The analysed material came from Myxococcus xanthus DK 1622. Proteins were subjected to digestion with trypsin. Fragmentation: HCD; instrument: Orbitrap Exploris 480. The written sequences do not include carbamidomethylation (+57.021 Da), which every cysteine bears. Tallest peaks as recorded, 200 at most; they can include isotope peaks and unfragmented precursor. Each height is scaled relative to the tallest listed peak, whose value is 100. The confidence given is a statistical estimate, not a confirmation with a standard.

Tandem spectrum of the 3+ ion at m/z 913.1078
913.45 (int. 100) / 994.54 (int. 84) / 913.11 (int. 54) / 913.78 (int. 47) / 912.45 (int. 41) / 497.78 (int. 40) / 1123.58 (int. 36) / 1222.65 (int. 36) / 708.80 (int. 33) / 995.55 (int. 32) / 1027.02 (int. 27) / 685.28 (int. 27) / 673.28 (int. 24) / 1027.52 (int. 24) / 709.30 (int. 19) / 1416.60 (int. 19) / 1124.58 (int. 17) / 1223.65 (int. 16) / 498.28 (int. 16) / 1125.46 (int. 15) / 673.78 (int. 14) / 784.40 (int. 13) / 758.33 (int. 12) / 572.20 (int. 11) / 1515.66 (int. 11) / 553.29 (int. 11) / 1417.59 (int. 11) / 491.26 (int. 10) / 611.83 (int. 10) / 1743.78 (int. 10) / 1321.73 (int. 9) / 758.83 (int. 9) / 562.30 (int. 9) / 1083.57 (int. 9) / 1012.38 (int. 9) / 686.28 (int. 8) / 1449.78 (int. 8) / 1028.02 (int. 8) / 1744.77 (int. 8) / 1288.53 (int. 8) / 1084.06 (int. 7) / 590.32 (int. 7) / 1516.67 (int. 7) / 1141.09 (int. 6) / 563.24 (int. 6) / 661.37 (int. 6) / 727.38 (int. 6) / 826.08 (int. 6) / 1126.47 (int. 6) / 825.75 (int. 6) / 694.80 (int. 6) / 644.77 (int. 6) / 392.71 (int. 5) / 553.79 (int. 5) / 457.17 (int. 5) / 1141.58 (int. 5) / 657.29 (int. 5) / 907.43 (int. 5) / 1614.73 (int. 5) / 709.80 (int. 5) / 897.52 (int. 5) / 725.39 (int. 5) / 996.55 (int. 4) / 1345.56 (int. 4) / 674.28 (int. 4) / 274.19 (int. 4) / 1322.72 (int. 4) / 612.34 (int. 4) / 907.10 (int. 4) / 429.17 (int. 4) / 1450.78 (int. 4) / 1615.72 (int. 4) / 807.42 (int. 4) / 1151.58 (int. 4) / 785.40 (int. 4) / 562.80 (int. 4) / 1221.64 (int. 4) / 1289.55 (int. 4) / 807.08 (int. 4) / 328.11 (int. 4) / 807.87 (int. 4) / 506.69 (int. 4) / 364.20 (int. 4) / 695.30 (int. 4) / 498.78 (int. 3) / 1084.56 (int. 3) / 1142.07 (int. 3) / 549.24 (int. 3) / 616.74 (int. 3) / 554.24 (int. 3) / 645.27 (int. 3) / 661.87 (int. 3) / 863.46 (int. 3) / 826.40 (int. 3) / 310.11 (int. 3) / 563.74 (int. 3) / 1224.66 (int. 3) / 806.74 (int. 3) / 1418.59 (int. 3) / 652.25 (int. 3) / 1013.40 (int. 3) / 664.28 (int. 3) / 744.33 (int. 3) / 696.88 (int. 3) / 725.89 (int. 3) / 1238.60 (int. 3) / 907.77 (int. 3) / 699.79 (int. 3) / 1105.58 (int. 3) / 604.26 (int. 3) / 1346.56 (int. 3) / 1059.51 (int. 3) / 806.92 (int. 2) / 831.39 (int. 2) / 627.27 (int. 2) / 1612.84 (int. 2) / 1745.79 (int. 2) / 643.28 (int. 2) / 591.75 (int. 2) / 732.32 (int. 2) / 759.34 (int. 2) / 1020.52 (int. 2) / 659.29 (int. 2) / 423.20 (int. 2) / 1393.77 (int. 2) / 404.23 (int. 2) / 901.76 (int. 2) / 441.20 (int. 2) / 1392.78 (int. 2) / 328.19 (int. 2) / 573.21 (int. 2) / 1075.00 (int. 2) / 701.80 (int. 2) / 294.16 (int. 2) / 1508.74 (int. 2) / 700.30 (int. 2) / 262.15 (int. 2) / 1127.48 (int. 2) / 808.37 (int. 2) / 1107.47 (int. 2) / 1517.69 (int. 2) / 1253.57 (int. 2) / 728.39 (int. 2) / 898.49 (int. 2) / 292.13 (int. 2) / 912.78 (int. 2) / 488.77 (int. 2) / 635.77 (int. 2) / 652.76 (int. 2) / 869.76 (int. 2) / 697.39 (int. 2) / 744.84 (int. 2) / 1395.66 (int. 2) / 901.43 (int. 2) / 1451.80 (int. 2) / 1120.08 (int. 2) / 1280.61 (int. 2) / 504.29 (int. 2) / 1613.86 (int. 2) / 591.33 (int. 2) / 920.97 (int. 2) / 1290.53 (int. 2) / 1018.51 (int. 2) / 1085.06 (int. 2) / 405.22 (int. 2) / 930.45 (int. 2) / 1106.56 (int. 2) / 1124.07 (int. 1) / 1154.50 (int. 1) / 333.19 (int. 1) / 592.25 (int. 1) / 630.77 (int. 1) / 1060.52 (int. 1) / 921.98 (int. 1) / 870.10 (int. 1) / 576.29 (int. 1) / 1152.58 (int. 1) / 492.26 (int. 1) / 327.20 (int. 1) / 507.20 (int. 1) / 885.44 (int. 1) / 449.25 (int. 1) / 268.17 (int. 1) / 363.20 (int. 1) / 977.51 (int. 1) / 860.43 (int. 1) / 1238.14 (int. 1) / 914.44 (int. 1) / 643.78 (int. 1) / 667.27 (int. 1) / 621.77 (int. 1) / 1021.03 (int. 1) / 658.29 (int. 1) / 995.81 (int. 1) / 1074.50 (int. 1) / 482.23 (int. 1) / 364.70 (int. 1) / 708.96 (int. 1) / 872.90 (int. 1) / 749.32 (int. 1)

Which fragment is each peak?
262.15 is y2 +SR | 333.19 is y3 +A | 404.23 is y4 +A | 491.26 is y5 +S | 590.32 is y6 +V | 727.38 is y7 +H | 364.20 is y7(2+) | 784.40 is y8 +G | 392.71 is y8(2+) | 449.25 is y9(2+) +L | 994.54 is y10 +P | 497.78 is y10(2+) | 1123.58 is y11 +E | 562.30 is y11(2+) | 1222.65 is y12 +V | 611.83 is y12(2+) | 1321.73 is y13 +V | 661.37 is y13(2+) | 696.88 is y14(2+) +A | 1449.78 is y15 +G | 725.39 is y15(2+) | 1612.84 is y16 +Y | 806.92 is y16(2+) | 863.46 is y17(2+) +L | 920.97 is y18(2+) +D | 1027.02 is y20(2+) +PD | 1083.57 is y21(2+) +L | 1141.09 is y22(2+) +D | 806.74 is y23(3+) +H | 825.75 is y24(3+) +G | 457.17 is b4 | 572.20 is b5 +D | 685.28 is b6 +L | 1012.38 is b9 +PDD | 506.69 is b9(2+) | 1125.46 is b10 +L | 563.24 is b10(2+) | 1288.53 is b11 +Y | 644.77 is b11(2+) | 1345.56 is b12 +G | 673.28 is b12(2+) | 1416.60 is b13 +A | 708.80 is b13(2+) | 1515.66 is b14 +V | 758.33 is b14(2+) | 1614.73 is b15 +V | 807.87 is b15(2+) | 1743.78 is b16 +E | 1074.50 is b20(2+) | 977.51 is y10-NH3 | 488.77 is y10-H2O(2+) | 1105.58 is y11-H2O | 1106.56 is y11-NH3 | 553.29 is y11-H2O(2+) | 1018.51 is y20-NH3(2+) | 667.27 is b6-H2O | 554.24 is b10-H2O(2+) | 635.77 is b11-H2O(2+) | 664.28 is b12-H2O(2+) | 699.79 is b13-H2O(2+) | 749.32 is b14-H2O(2+) | 429.17 is a4 | 657.29 is a6 | 907.10 is prec-H2O(3+) | 913.11 is prec(3+) | 268.17 is PLG internal | 292.13 is YGA internal | 294.16 is GHV internal | 310.11 is GHD internal | 327.20 is GAVV internal | 328.11 is PDD internal | 328.19 is VVE internal | 405.22 is PLGH internal | 423.20 is GHDL internal | 441.20 is DLPD internal | 504.29 is PLGHV internal | 591.33 is PLGHVS internal | 604.26 is PDDLY internal | 364.70 is y7(2+) isotope | 492.26 is y5 isotope | 498.28 is y10(2+) isotope | 498.78 is y10(2+) 2nd isotope | 507.20 is b9(2+) isotope | 553.79 is y11-H2O(2+) isotope | 562.80 is y11(2+) isotope | 563.74 is b10(2+) isotope | 612.34 is y12(2+) isotope | 645.27 is b11(2+) isotope | 658.29 is a6 isotope | 661.87 is y13(2+) isotope | 673.78 is b12(2+) isotope | 674.28 is b12(2+) 2nd isotope | 686.28 is b6 isotope | 700.30 is b13-H2O(2+) isotope | 709.30 is b13(2+) isotope | 709.80 is b13(2+) 2nd isotope | 725.89 is y15(2+) isotope | 728.39 is y7 isotope | 758.83 is b14(2+) isotope | 759.34 is b14(2+) 2nd isotope | 785.40 is y8 isotope | 807.42 is y16(2+) isotope | 808.37 is b15(2+) isotope | 826.08 is y24(3+) isotope | 907.43 is prec-H2O(3+) isotope | 907.77 is prec-H2O(3+) 2nd isotope | 913.45 is prec(3+) isotope | 913.78 is prec(3+) 2nd isotope | 995.55 is y10 isotope | 996.55 is y10 2nd isotope | 1013.40 is b9 isotope | 1027.52 is y20(2+) isotope | 1028.02 is y20(2+) 2nd isotope | 1075.00 is b20(2+) isotope | 1084.06 is y21(2+) isotope | 1084.56 is y21(2+) 2nd isotope | 1085.06 is y21(2+) 3rd isotope | 1124.58 is y11 isotope | 1126.47 is b10 isotope | 1223.65 is y12 isotope | 1224.66 is y12 2nd isotope | 1289.55 is b11 isotope | 1322.72 is y13 isotope | 1346.56 is b12 isotope | 1417.59 is b13 isotope | 1418.59 is b13 2nd isotope | 1450.78 is y15 isotope | 1516.67 is b14 isotope

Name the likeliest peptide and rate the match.
MMGHDLPDDLYGAVVEPLGHVSAASR
Confidence: 0.99